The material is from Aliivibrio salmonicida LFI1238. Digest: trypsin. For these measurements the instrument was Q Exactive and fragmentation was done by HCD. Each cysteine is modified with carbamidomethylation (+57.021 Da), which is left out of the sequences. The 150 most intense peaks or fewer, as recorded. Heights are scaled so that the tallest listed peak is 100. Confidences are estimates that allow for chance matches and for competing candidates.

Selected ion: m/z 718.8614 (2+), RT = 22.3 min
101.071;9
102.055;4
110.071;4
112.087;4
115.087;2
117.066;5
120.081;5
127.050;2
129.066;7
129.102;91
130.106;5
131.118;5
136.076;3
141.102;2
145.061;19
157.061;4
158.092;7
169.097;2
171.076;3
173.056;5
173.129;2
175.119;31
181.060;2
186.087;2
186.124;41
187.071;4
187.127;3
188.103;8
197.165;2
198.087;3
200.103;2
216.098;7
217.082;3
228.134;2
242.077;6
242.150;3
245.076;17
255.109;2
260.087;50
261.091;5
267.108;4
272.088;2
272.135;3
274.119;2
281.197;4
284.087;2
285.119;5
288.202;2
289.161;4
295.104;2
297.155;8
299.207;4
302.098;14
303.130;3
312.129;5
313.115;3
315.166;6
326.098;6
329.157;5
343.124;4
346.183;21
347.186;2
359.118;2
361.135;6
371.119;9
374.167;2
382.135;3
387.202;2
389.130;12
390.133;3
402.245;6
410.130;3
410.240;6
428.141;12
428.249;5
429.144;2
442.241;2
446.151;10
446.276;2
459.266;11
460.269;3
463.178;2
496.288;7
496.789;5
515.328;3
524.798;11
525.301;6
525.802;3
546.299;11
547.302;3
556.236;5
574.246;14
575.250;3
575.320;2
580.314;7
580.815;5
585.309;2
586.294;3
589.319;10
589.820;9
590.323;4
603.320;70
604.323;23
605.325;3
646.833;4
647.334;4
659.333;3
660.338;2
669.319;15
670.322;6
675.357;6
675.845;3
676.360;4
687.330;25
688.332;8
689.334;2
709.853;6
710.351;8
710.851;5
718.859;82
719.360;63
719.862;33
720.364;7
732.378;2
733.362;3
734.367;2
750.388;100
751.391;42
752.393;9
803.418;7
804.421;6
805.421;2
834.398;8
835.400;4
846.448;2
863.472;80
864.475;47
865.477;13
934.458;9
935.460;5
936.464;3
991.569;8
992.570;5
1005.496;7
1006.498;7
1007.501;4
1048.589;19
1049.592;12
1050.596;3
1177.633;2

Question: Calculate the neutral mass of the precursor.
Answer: 1435.708 Da; that is (m/z − 1.00728) times 2.

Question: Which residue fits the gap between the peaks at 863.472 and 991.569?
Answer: A difference of 128.097 is observed; it matches lysine (K), residue mass 128.095.

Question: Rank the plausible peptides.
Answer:
#1 SGDEGKLFGSIGNR: 0.99

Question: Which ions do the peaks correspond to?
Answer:
m/z 102.055: immonium E
m/z 112.087: immonium R-NH3
m/z 117.066: a2
m/z 120.081: immonium F
m/z 127.050: b2-H2O
m/z 145.061: b2
m/z 158.092: y1-NH3
m/z 173.056: int(GD)
m/z 175.119: y1
m/z 186.124: int(GK)
m/z 187.071: int(EG)
m/z 187.127: int(GK) M+1
m/z 217.082: int(DE-CO)
m/z 242.077: b3-H2O
m/z 245.076: int(DE)
m/z 260.087: b3
m/z 261.091: b3 M+1
m/z 272.135: y2-NH3
m/z 284.087: int(GDE-H2O)
m/z 289.161: y2
m/z 297.155: int(EGK-H2O)
m/z 299.207: int(GKL)
m/z 302.098: int(GDE)
m/z 315.166: int(EGK)
m/z 329.157: y3-NH3
m/z 346.183: y3
m/z 347.186: y3 M+1
m/z 359.118: int(GDEG)
m/z 361.135: a4
m/z 371.119: b4-H2O
m/z 389.130: b4
m/z 390.133: b4 M+1
m/z 428.141: b5-H2O
m/z 428.249: int(EGKL)
m/z 429.144: b5-H2O M+1
m/z 442.241: y4-NH3
m/z 446.151: b5
m/z 446.276: int(GKLF)
m/z 459.266: y4
m/z 460.269: y4 M+1
m/z 496.288: y9^2
m/z 496.789: y9^2 M+1
m/z 524.798: y10^2
m/z 525.301: y10^2 M+1
m/z 525.802: y10^2 M+2
m/z 546.299: y5
m/z 547.302: y5 M+1
m/z 556.236: b6-H2O
m/z 574.246: b6
m/z 575.250: b6 M+1
m/z 580.314: y11-H2O^2
m/z 580.815: y11-H2O^2 M+1
m/z 585.309: y6-H2O
m/z 586.294: y6-NH3
m/z 589.319: y11^2
m/z 589.820: y11^2 M+1
m/z 590.323: y11^2 M+2
m/z 603.320: y6
m/z 604.323: y6 M+1
m/z 605.325: y6 M+2
m/z 646.833: y12^2
m/z 647.334: y12^2 M+1
m/z 659.333: a7
m/z 660.338: a7 M+1
m/z 669.319: b7-H2O
m/z 670.322: b7-H2O M+1
m/z 687.330: b7
m/z 688.332: b7 M+1
m/z 689.334: b7 M+2
m/z 709.853: precursor-H2O^2
m/z 710.351: precursor-NH3^2
m/z 710.851: precursor-NH3^2 M+1
m/z 718.859: precursor^2
m/z 719.360: precursor^2 M+1
m/z 719.862: precursor^2 M+2
m/z 720.364: precursor^2 M+3
m/z 732.378: y7-H2O
m/z 733.362: y7-NH3
m/z 734.367: y7-NH3 M+1
m/z 750.388: y7
m/z 751.391: y7 M+1
m/z 752.393: y7 M+2
m/z 834.398: b8
m/z 835.400: b8 M+1
m/z 846.448: y8-NH3
m/z 863.472: y8
m/z 864.475: y8 M+1
m/z 865.477: y8 M+2
m/z 991.569: y9
m/z 992.570: y9 M+1
m/z 1048.589: y10
m/z 1049.592: y10 M+1
m/z 1050.596: y10 M+2
m/z 1177.633: y11

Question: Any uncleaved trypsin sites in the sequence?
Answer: Uncut after K6; total 1.

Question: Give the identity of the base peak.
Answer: m/z 750.388: y7, the last 7 residues (FGSIGNR), charge 1+.

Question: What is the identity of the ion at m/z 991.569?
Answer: m/z: 991.569 | Ion: y9 | Description: the last 9 residues (KLFGSIGNR), charge 1+

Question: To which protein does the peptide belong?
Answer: Large ribosomal subunit protein bL9 (rplI, B6EMP3), residues 83 to 96.